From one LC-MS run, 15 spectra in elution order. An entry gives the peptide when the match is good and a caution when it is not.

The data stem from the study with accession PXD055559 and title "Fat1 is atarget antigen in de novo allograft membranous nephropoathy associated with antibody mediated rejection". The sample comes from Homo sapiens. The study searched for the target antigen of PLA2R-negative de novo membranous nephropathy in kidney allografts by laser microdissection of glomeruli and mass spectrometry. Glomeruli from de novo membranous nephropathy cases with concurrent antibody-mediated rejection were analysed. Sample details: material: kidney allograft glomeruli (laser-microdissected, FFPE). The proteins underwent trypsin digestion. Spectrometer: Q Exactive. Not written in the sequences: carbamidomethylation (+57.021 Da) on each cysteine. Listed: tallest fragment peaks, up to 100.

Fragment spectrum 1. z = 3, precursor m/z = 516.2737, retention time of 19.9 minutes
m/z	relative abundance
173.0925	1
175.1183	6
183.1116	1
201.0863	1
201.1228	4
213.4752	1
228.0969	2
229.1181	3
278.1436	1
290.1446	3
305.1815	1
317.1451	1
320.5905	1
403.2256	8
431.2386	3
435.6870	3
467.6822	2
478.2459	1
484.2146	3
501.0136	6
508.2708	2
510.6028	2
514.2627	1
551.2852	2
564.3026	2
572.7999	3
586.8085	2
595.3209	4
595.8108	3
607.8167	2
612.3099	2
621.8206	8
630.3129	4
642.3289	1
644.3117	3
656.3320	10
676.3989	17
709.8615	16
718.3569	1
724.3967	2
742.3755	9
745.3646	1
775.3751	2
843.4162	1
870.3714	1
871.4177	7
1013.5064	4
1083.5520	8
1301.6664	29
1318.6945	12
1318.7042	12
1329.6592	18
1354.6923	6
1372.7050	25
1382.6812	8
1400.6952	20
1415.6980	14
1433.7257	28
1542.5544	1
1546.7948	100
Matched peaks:
- y3, 305.1815
- y7, 676.3989
- y8^2, 403.2256
- y11^2, 595.3209
- y12, 1318.6945
- y13, 1433.7257
- b2, 229.1181
- b6, 742.3755
- b7, 871.4177
- b11^2, 621.8206
- b12, 1329.6592
- b13, 1400.6952
- y11-NH3^2, 586.8085
- y12-NH3, 1301.6664
- y13-H2O, 1415.6980
- b12-H2O^2, 656.3320
- b13-H2O, 1382.6812
- a2, 201.1228
- a7, 843.4162
- a13, 1372.7050
- p-NH3^3, 510.6028
- internal-ASSA, 317.1451
- internal-DELR, 514.2627
Candidate: LDELRDEGK(me2)ASSAK
ID confidence: probable, 85%
Not ruled out: anything else [outside chance, 15%]

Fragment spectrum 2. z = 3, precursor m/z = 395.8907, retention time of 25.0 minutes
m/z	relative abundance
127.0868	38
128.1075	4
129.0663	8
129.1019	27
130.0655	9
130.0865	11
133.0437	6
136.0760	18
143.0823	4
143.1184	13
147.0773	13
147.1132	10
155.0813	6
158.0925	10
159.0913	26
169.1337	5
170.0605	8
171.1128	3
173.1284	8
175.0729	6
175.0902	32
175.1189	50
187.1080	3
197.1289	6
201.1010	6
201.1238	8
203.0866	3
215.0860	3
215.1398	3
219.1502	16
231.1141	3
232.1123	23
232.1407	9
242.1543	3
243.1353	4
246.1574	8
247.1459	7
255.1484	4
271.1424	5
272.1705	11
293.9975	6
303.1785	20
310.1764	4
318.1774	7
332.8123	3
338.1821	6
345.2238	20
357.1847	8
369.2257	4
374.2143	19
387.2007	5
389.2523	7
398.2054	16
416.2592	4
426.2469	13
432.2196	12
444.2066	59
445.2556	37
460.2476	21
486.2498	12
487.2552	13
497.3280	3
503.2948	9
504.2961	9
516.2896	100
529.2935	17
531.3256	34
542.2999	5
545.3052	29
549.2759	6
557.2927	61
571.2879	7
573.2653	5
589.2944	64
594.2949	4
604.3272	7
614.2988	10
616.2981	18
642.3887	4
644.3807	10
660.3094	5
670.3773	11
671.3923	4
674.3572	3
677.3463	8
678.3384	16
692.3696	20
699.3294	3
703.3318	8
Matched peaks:
- y1, 175.1189
- y2, 246.1574
- y3, 374.2143
- y4, 445.2556
- y5, 516.2896
- b4, 444.2066
- b5, 557.2927
- b6, 670.3773
- y1-NH3, 158.0925
- y3-NH3, 357.1847
- internal-AAQ, 271.1424
Candidate: K(me)EGDLIAAQAR
ID confidence: uncertain, 60%
Not ruled out: KE(me)GDLIAAQAR [outside chance, 15%]; KEGD(me)LIAAQAR [outside chance, 15%]
The peaks do not settle the modification site.

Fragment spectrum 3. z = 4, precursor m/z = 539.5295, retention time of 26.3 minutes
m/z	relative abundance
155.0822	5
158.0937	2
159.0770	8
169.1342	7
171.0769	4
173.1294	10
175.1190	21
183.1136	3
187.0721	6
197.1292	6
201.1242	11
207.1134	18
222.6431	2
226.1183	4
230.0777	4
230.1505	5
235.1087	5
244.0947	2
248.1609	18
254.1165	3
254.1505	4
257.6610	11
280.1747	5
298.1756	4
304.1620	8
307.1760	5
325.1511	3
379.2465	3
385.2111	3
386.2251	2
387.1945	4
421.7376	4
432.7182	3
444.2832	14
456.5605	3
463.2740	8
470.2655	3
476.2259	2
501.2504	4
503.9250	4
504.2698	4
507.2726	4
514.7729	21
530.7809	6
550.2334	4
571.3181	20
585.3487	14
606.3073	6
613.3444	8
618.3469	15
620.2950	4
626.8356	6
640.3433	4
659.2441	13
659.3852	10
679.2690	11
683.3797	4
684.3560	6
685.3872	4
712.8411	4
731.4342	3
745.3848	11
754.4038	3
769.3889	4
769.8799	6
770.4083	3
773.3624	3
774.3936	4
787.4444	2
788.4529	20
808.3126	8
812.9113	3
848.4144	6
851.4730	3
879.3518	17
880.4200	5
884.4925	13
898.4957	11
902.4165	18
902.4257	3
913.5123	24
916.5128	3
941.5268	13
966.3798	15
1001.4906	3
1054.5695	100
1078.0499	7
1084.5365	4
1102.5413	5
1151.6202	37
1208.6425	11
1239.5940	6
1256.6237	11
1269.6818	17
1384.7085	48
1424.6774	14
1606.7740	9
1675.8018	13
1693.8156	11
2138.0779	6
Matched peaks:
- y2, 248.1609
- y4, 444.2832
- y4^2, 222.6431
- y6, 618.3469
- y7, 731.4342
- y8, 788.4529
- y9, 916.5128
- b2, 280.1747
- b3, 379.2465
- b5, 613.3444
- b5^2, 307.1760
- b6, 773.3624
- b6^2, 387.1945
- b7, 902.4165
- b8, 1001.4906
- b8^2, 501.2504
- b9, 1102.5413
- b10, 1239.5940
- b10^2, 620.2950
- b11^3, 456.5605
- b12, 1424.6774
- b12^2, 712.8411
- b13^2, 769.3889
- b14^2, 812.9113
- y2-H2O, 230.1505
- y9-H2O, 898.4957
- y16-NH3^2, 880.4200
- b5-H2O^2, 298.1756
- b9-H2O, 1084.5365
- b14-H2O, 1606.7740
- b15-H2O, 1693.8156
- a5, 585.3487
- a6, 745.3848
- p^2, 1078.0499
- internal-LSSP, 385.2111
Candidate: HK(me)VYACEVTHQGLSSPVTK
ID confidence: probable, 90%

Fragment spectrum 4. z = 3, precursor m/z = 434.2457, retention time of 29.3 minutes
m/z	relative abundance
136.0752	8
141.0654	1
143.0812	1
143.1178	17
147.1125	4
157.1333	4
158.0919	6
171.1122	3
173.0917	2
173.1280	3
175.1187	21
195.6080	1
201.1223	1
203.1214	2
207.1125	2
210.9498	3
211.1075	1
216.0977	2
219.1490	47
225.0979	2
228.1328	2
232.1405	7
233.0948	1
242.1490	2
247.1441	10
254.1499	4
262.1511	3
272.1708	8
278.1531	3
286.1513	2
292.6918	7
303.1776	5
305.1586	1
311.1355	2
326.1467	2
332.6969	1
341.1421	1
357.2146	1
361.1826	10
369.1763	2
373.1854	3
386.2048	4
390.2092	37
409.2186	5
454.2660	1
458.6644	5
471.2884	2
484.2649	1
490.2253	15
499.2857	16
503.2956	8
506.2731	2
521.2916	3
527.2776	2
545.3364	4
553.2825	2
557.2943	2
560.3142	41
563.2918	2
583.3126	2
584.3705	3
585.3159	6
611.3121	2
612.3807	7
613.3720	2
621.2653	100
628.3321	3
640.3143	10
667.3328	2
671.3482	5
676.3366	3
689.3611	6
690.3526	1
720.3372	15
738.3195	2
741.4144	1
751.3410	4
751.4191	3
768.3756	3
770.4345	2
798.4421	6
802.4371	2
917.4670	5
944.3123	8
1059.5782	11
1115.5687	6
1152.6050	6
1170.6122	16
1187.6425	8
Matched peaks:
- y1, 175.1187
- y2, 303.1776
- y3, 390.2092
- y3^2, 195.6080
- y4, 503.2956
- y5, 560.3142
- y6, 689.3611
- y7, 802.4371
- y8, 917.4670
- y9, 1059.5782
- y10, 1187.6425
- b2, 242.1490
- b4, 499.2857
- b6, 741.4144
- b7, 798.4421
- y1-NH3, 158.0919
- y2-NH3, 286.1513
- y3-NH3, 373.1854
- y6-H2O, 671.3482
- y9-H2O^2, 521.2916
- y10-NH3, 1170.6122
- y10-H2O^2, 585.3159
- a4, 471.2884
- a7, 770.4345
- internal-QK(me)D, 386.2048
Candidate: LQK(me)DLEGLSQR
ID confidence: probable, 90%

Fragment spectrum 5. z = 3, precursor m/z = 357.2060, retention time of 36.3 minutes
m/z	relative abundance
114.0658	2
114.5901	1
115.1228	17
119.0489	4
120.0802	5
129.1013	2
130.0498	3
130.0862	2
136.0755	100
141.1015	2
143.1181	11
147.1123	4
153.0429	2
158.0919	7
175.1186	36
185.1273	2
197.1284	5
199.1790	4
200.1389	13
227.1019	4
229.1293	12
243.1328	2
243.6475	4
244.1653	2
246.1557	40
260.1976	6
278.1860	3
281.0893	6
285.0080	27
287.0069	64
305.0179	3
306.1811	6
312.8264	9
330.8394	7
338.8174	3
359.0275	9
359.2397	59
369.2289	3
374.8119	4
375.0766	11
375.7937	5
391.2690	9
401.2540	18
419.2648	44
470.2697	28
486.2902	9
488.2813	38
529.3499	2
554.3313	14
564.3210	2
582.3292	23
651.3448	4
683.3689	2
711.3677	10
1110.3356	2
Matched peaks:
- y1, 175.1186
- y2, 246.1557
- y3, 359.2397
- y4, 488.2813
- y5, 651.3448
- b2, 306.1811
- b3, 419.2648
- b4, 582.3292
- b5, 711.3677
- y1-NH3, 158.0919
- y2-NH3, 229.1293
- y4-H2O, 470.2697
- b3-H2O, 401.2540
- b4-H2O, 564.3210
- a1, 115.1228
- a2, 278.1860
- a3, 391.2690
- a4, 554.3313
- internal-IA, 185.1273
- internal-EI, 243.1328
- Y immonium, 136.0755
Candidate: K(me)YLYEIAR
ID confidence: probable, 90%

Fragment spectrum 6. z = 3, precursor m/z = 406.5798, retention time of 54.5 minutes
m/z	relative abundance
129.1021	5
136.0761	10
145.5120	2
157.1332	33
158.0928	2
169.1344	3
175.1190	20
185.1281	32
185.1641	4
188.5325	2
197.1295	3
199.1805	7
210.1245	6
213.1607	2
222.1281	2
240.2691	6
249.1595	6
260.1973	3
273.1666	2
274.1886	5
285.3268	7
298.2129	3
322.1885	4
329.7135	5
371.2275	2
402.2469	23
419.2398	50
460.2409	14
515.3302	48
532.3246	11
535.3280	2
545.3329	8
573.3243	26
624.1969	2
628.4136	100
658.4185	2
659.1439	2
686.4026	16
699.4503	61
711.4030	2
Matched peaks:
- y1, 175.1190
- y2, 322.1885
- y3, 419.2398
- y3^2, 210.1245
- y4, 532.3246
- b4, 460.2409
- b5, 573.3243
- b6, 686.4026
- y1-NH3, 158.0928
- a5, 545.3329
- a6, 658.4185
- internal-K(me)DI, 371.2275
Candidate: TTK(me)DIILPFR
ID confidence: favoured, 75%
Not ruled out: TTKD(me)IILPFR [outside chance, 10%]; anything else [outside chance, 15%]
The peaks do not settle the modification site.

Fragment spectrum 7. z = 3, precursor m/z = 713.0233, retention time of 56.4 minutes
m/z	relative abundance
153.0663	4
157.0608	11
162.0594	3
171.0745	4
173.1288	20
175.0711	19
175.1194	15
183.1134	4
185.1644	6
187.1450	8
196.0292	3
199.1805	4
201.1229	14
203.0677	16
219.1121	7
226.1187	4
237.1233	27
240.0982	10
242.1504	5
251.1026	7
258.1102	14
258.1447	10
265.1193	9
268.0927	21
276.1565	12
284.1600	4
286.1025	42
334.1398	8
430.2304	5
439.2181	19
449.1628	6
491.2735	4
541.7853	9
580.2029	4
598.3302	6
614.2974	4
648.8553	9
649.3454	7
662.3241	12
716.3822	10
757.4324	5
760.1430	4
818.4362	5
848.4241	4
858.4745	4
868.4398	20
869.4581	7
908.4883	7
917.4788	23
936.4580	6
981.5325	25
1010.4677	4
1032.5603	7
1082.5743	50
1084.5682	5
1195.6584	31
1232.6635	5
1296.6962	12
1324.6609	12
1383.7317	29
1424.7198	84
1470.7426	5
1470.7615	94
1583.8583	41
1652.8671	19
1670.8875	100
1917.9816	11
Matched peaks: no assignments
Candidate: no confident match

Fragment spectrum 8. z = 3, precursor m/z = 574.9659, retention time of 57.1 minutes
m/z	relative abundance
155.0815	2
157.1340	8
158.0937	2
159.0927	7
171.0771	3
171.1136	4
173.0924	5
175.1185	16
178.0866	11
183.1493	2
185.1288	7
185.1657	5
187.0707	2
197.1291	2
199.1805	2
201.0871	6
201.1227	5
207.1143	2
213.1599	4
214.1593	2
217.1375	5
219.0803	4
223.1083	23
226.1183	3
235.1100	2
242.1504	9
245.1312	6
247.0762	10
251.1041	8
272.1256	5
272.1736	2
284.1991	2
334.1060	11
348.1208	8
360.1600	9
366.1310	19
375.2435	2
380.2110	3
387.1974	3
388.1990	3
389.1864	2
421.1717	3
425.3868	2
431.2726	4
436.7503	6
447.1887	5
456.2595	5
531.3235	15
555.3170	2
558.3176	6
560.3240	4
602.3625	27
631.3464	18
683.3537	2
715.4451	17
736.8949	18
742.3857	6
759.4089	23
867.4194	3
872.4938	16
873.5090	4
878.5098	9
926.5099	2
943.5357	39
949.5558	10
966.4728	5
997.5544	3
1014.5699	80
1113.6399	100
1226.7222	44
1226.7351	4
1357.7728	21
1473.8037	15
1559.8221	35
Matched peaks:
- y1, 175.1185
- y3, 431.2726
- y4, 560.3240
- y5, 631.3464
- y6, 759.4089
- y6^2, 380.2110
- y7, 872.4938
- y7^2, 436.7503
- y8, 943.5357
- y9, 1014.5699
- y10, 1113.6399
- y11, 1226.7222
- y12, 1357.7728
- y13^2, 736.8949
- y14, 1559.8221
- b2, 251.1041
- b3, 366.1310
- y1-NH3, 158.0937
- y6-NH3, 742.3857
- y8-NH3, 926.5099
- y9-NH3, 997.5544
- b3-H2O, 348.1208
- a2, 223.1083
- internal-AI-CO, 157.1340
- internal-VA, 171.1136
- internal-AE-CO, 173.0924
- internal-AI, 185.1288
- internal-IV-CO, 185.1657
- internal-AE, 201.0871
- internal-IV, 213.1599
- internal-MI-CO, 217.1375
- internal-DM-CO, 219.0803
- internal-IQ, 242.1504
- internal-MI, 245.1312
- internal-DM, 247.0762
- internal-IVA, 284.1991
- internal-SDM, 334.1060
- internal-DMI, 360.1600
- internal-SDMI, 447.1887
Candidate: YSDMIVAAIQAEK(me)NR
ID confidence: probable, 85%
Not ruled out: anything else [outside chance, 15%]

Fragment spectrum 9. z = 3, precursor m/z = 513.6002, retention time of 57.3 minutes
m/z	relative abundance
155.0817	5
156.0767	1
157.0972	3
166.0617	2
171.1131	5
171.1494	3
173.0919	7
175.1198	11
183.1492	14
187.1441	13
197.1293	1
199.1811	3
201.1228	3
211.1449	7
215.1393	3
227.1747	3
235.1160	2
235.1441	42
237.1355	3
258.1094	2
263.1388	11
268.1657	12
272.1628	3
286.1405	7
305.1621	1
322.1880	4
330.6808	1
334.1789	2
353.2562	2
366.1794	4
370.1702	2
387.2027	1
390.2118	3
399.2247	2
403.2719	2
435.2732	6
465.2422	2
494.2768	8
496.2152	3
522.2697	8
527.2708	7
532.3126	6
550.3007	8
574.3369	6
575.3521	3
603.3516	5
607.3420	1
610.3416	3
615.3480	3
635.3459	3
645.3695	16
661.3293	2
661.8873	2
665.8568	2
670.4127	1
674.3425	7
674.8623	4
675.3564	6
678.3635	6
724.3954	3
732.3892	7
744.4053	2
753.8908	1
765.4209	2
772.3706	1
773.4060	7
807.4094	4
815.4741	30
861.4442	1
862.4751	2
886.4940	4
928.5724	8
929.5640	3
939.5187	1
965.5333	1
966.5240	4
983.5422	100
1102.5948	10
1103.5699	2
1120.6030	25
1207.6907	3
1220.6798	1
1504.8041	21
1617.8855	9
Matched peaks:
- y1, 175.1198
- y2, 322.1880
- y3, 435.2732
- y4, 550.3007
- y5, 678.3635
- y6, 807.4094
- b3, 403.2719
- b4, 532.3126
- b5, 603.3516
- b6, 732.3892
- b7, 861.4442
- y2-NH3, 305.1621
- y5-NH3, 661.3293
- y5-H2O^2, 330.6808
Candidate: K(me)LFEAEEQDLFR
ID confidence: outside chance, 35%
Not ruled out: anything else [favoured, 65%]

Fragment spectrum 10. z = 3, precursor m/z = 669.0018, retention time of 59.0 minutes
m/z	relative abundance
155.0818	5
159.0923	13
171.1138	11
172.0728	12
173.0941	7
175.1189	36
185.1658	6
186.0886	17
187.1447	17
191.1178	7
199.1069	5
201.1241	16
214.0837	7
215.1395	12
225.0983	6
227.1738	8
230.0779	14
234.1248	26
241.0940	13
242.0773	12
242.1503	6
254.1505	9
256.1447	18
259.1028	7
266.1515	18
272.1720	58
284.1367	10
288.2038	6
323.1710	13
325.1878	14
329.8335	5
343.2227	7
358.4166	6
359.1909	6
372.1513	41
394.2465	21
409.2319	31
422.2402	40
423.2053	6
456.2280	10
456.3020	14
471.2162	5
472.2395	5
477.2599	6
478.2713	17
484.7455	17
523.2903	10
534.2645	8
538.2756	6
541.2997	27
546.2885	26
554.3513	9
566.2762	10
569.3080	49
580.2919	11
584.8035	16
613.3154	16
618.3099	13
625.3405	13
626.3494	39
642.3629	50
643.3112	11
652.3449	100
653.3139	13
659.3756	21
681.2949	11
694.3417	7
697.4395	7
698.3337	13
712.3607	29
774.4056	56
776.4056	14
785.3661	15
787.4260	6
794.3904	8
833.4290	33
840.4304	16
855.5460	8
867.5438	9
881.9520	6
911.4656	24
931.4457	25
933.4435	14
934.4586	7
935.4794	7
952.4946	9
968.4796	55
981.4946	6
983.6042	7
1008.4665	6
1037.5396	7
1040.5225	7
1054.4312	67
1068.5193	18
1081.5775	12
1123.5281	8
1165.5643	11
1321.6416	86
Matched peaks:
- y3, 372.1513
- y4, 471.2162
- y7, 712.3607
- y9, 840.4304
- y10, 968.4796
- y10^2, 484.7455
- b7, 776.4056
- b8, 833.4290
- b10, 1037.5396
- b11, 1165.5643
- y7-H2O, 694.3417
- y11-NH3, 1008.4665
- a2, 234.1248
Candidate: NFGPK(me2)GFGFGQGAGALVHSE
ID confidence: outside chance, 35%
Not ruled out: anything else [favoured, 65%]

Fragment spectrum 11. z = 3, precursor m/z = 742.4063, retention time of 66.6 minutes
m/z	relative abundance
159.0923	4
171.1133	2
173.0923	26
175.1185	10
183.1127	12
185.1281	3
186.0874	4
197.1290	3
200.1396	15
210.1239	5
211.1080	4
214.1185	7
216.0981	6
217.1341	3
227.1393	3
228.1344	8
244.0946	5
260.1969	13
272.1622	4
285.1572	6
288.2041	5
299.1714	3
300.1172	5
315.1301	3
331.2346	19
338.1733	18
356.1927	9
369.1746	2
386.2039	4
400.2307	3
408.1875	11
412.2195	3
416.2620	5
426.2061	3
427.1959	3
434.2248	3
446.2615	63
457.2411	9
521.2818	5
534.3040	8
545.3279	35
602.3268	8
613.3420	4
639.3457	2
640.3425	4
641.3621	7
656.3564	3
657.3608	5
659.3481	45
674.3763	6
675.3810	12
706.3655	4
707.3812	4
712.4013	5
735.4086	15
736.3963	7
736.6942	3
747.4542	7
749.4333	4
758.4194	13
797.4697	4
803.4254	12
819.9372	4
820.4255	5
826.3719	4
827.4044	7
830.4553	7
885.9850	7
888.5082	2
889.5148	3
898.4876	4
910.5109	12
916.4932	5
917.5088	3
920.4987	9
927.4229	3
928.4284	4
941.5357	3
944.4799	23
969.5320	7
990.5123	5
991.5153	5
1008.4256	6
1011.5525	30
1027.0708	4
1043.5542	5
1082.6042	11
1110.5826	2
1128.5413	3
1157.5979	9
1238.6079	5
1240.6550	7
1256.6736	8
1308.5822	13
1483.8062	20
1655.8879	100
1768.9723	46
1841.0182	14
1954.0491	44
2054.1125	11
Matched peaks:
- y1, 175.1185
- y4, 416.2620
- y6, 602.3268
- y7, 659.3481
- y8, 758.4194
- y10, 944.4799
- y11, 1043.5542
- y12, 1157.5979
- y13, 1256.6736
- y15^2, 735.4086
- y16, 1655.8879
- y17, 1768.9723
- y18^2, 920.4987
- y19, 1954.0491
- y20^2, 1027.0708
- b2, 173.0923
- b3, 272.1622
- b4, 386.2039
- b5, 457.2411
- y16-NH3^2, 819.9372
- b4-NH3, 369.1746
- p-H2O^3, 736.3963
- internal-AV, 171.1133
- internal-AL, 185.1281
- internal-NA, 186.0874
- internal-VN, 214.1185
- internal-AVG, 228.1344
- internal-GGE, 244.0946
- internal-AVN, 285.1572
- internal-NAL, 299.1714
- internal-GGEA, 315.1301
- internal-AVNA, 356.1927
- W immonium, 159.0923
Candidate: TAVNALWGK(me2)VNVDAVGGEALGR
ID confidence: probable, 85%
Not ruled out: anything else [outside chance, 15%]

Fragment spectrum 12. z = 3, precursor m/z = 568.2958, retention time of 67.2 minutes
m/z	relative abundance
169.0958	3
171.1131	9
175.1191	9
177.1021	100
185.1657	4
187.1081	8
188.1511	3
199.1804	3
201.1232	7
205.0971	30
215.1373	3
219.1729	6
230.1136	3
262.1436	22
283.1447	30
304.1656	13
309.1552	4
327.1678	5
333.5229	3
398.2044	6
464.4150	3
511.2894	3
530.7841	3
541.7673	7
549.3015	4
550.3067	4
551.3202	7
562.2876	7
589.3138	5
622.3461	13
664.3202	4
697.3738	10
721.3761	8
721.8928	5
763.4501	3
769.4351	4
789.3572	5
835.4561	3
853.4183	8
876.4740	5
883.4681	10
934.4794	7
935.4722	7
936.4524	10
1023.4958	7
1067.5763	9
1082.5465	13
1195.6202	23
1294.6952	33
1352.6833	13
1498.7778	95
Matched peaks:
- y2, 262.1436
- y6, 664.3202
- y8, 935.4722
- y9, 1082.5465
- y9^2, 541.7673
- y10, 1195.6202
- y11, 1294.6952
- y13, 1498.7778
- b2, 205.0971
- b13^2, 721.3761
- y7-H2O, 789.3572
- y10-H2O^2, 589.3138
- a2, 177.1021
- p-H2O^3, 562.2876
- internal-SV, 187.1081
- internal-GFV, 304.1656
Candidate: GFGFVLFKE(me)SESVDK
ID confidence: uncertain, 55%
Not ruled out: GFGFVLFK(me)ESESVDK [outside chance, 30%]; anything else [outside chance, 15%]
The peaks do not settle the modification site.

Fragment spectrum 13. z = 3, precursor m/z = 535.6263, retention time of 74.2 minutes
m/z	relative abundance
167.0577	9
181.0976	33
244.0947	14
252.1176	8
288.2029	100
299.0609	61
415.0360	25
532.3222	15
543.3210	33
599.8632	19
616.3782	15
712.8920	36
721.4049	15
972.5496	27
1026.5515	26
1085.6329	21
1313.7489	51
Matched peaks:
- y2, 288.2029
- y5, 616.3782
- y8, 972.5496
- y9, 1085.6329
- y9^2, 543.3210
- y10^2, 599.8632
- y11, 1313.7489
- y12^2, 721.4049
- y12-NH3^2, 712.8920
- internal-QD, 244.0947
Candidate: YQDILNEIAK(me)DIR
ID confidence: favoured, 75%
Not ruled out: YQDILNEIAKD(me)IR [outside chance, 10%]; anything else [outside chance, 15%]
The peaks do not settle the modification site.

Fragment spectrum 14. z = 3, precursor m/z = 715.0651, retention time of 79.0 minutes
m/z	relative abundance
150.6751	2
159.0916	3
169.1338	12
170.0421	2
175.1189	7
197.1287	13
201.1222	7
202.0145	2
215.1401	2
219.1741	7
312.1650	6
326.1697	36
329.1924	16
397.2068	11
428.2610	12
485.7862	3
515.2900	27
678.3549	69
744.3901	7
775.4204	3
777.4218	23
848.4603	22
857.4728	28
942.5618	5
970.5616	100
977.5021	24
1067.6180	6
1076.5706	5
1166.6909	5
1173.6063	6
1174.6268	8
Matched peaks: no assignments
Candidate: no reliable match

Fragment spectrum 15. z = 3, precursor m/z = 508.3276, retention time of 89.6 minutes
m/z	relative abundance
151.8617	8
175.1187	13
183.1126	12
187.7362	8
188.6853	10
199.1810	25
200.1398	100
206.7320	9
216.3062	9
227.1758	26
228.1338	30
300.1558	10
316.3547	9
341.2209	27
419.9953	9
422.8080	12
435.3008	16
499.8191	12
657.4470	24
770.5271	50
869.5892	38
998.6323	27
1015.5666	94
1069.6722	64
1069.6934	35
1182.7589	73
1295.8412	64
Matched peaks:
- y1, 175.1187
- y5, 657.4470
- y6, 770.5271
- y7, 869.5892
- y7^2, 435.3008
- y8, 998.6323
- y8^2, 499.8191
- y9, 1069.6722
- y10, 1182.7589
- y11, 1295.8412
- b2, 228.1338
- b3, 341.2209
- a2, 200.1398
- internal-LL-CO, 199.1810
- internal-LL, 227.1758
- internal-AEV, 300.1558
Candidate: NLLLAEVINIIK(me)R
ID confidence: probable, 85%
Not ruled out: anything else [outside chance, 15%]